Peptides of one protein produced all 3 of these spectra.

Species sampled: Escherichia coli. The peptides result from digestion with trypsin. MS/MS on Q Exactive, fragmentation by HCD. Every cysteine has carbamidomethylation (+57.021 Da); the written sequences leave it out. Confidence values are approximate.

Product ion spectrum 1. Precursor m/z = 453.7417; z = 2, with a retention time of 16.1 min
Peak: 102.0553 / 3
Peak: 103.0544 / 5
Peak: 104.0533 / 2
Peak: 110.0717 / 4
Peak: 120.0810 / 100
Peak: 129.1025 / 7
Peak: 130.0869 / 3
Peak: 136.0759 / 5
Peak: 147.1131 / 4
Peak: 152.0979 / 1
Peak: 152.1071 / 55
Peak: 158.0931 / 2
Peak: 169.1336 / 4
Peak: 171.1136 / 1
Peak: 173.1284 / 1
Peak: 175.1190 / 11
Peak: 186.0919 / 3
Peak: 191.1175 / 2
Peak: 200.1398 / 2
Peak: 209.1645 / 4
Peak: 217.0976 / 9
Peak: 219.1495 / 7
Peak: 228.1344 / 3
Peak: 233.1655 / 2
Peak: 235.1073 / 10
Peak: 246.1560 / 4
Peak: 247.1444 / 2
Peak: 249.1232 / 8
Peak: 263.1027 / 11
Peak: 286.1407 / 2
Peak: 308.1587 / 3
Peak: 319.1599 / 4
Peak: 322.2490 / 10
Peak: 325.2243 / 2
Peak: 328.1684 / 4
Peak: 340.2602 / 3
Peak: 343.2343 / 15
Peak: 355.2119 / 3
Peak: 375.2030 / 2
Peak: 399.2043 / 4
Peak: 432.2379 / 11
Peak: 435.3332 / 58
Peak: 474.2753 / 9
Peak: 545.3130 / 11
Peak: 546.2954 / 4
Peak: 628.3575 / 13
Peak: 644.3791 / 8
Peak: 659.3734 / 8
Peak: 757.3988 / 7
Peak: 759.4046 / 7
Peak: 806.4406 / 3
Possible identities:
1. FDVAMK(+68.03)K: secure, 99%
Fragment annotation: 104.0533 -> imm(M); 120.0810 -> imm(F); 129.1025 -> y1-H2O; 130.0869 -> y1-NH3; 147.1131 -> y1; 235.1073 -> a2; 263.1027 -> b2; 286.1407 -> int DVA; 325.2243 -> y2-H2O; 343.2343 -> y2; 399.2043 -> int AMK(+68.03); 474.2753 -> y3; 545.3130 -> y4; 644.3791 -> y5; 759.4046 -> y6

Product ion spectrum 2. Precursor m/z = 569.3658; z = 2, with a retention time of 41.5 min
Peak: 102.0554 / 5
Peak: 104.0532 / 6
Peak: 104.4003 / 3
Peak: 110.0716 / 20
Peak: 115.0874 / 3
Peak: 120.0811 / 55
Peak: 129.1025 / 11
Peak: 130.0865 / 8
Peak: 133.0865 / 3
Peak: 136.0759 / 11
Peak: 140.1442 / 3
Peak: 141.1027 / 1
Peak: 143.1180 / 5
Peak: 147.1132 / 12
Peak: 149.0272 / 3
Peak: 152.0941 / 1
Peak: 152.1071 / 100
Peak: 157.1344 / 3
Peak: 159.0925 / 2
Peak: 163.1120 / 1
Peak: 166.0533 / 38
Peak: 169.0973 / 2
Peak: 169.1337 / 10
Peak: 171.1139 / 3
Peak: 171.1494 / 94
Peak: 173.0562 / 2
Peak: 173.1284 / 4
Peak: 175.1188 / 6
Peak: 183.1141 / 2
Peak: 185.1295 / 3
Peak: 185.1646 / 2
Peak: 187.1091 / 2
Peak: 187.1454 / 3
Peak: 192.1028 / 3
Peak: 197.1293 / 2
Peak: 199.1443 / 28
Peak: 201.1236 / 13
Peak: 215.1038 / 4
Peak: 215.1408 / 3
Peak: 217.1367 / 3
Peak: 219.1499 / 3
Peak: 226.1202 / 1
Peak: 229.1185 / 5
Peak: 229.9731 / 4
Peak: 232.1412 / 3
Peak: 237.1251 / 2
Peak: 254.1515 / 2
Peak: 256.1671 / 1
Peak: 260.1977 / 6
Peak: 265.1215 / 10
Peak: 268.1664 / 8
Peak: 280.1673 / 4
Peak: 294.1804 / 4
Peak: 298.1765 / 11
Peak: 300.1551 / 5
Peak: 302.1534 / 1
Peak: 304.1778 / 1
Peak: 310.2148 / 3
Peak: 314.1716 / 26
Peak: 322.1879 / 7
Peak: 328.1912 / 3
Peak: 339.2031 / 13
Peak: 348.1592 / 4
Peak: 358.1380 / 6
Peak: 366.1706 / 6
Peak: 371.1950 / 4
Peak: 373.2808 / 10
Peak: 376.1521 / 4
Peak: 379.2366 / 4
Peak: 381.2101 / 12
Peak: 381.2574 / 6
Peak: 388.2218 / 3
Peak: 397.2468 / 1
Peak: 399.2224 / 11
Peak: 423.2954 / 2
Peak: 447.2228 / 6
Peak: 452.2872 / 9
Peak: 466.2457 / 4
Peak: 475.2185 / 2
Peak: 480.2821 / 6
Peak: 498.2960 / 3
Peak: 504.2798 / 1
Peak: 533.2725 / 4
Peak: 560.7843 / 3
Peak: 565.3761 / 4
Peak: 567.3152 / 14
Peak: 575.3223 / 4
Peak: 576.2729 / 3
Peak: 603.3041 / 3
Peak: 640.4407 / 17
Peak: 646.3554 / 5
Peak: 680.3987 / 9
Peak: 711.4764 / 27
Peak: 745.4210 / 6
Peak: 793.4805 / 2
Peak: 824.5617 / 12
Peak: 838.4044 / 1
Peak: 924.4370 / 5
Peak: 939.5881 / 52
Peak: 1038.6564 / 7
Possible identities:
1. VVDLAAK(+68.03)LLK: secure, 99%
Fragment annotation: 129.1025 -> y1-H2O; 130.0865 -> y1-NH3; 147.1132 -> y1; 171.1494 -> a2; 199.1443 -> b2; 256.1671 -> int LAA; 260.1977 -> y2; 300.1551 -> int DLA; 314.1716 -> b3; 339.2031 -> int AAK(+68.03); 371.1950 -> int DLAA; 373.2808 -> y3; 399.2224 -> int VDLA; 423.2954 -> int K(+68.03)LL; 452.2872 -> int LAAK(+68.03); 480.2821 -> b5-H2O; 498.2960 -> b5; 640.4407 -> y5; 711.4764 -> y6; 824.5617 -> y7; 939.5881 -> y8; 1038.6564 -> y9

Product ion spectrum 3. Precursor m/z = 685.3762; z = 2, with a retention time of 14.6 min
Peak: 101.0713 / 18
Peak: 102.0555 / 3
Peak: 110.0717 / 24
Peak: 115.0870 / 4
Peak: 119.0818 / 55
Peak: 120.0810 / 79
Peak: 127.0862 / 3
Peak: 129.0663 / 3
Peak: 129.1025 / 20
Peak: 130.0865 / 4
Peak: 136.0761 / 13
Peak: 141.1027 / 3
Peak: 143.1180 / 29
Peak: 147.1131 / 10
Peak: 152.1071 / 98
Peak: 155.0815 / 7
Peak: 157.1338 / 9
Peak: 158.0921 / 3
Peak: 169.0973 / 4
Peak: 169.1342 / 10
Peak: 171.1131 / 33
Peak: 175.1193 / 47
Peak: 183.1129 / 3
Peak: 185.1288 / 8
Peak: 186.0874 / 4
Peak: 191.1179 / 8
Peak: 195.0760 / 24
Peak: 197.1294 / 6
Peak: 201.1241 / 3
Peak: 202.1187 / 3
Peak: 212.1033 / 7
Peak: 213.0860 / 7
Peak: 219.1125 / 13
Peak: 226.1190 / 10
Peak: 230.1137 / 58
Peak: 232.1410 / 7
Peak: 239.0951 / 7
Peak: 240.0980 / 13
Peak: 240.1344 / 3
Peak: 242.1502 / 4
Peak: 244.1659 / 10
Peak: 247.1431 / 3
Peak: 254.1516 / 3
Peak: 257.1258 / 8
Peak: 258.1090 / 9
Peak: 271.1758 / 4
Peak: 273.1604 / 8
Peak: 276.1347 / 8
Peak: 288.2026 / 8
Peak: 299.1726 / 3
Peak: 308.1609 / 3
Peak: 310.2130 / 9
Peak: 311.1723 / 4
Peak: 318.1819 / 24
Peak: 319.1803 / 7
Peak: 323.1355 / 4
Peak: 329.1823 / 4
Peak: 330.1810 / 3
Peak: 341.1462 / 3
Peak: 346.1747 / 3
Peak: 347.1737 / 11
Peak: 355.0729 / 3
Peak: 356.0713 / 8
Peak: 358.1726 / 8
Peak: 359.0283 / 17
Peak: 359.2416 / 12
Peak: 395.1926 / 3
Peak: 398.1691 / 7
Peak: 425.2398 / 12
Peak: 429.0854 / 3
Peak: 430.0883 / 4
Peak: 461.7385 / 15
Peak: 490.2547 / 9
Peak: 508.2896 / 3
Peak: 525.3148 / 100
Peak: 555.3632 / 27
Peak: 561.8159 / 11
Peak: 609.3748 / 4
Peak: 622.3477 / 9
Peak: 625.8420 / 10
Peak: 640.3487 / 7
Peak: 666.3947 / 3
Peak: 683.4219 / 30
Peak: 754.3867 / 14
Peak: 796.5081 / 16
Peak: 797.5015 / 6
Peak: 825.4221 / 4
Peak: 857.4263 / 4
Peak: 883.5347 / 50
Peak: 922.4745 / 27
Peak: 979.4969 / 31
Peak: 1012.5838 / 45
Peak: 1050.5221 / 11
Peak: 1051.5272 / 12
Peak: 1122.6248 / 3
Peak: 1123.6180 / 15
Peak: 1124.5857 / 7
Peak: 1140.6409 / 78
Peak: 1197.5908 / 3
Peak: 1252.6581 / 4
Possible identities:
1. TQQESLQK(+68.03)ALR: secure, 99%
Fragment annotation: 101.0713 -> imm(Q); 102.0555 -> imm(E); 158.0921 -> y1-NH3; 175.1193 -> y1; 202.1187 -> a2; 212.1033 -> b2-H2O; 213.0860 -> b2-NH3; 230.1137 -> b2; 271.1758 -> y2-NH3; 288.2026 -> y2; 311.1723 -> int SLQ-H2O; 329.1823 -> int SLQ; 330.1810 -> a3; 341.1462 -> b3-NH3; 358.1726 -> b3; 359.2416 -> y3; 555.3632 -> y4; 561.8159 -> y9-H2O^2+; 625.8420 -> y10-H2O^2+; 666.3947 -> y5-NH3; 683.4219 -> y5; 796.5081 -> y6; 883.5347 -> y7; 1012.5838 -> y8; 1122.6248 -> y9-H2O; 1123.6180 -> y9-NH3; 1140.6409 -> y9

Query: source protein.
Carbamoyl phosphate synthase large chain (carB, P63737).

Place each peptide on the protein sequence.
FDVAMKK (132-138), TQQESLQKALR (390-400), VVDLAAKLLK (957-966).

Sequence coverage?
28/1073 residues (3%).